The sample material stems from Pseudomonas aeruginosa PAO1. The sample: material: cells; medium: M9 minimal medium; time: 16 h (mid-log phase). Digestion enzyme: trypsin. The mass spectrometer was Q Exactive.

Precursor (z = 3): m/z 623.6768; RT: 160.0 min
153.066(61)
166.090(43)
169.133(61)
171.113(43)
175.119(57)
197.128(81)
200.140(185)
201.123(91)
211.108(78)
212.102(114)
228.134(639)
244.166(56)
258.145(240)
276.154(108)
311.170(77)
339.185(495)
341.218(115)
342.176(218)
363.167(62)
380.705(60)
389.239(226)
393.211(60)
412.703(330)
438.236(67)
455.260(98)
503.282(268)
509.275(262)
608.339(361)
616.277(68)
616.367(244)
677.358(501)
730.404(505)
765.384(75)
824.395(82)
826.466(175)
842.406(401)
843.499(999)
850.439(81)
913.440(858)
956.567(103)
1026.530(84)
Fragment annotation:
- 276.154: y2
- 389.239: y3
- 503.282: y4
- 616.367: y5
- 730.404: y6
- 843.499: y7
- 956.567: y8
- 197.128: b2
- 509.275: b5
- 608.339: b6
- 842.406: b8
- 913.440: b9
- 1026.530: b10
- 258.145: y2-H2O
- 826.466: y7-NH3
- 677.358: b7-H2O
- 824.395: b8-H2O
- 169.133: a2
- 200.140: int. LN-CO
- 212.102: int. PN
- 228.134: int. LN
- 311.170: int. PNV
- 341.218: int. ILN
- 342.176: int. NLN
- 455.260: int. LNLN
- 616.277: int. PNVSM[Oxidation]A
Candidates, best first: {"VPTPNVSM[Oxidation]AILNLNLEK": 0.98}
PTMs: oxidation on M8
Monoisotopic mass: 1868.0077 Da
Precursor mass error: +0.4 ppm
Protein: Glyceraldehyde-3-phosphate dehydrogenase-like protein (gap2, Q02PG5)
Position in protein: 354-370
Observed mass: 1868.009 Da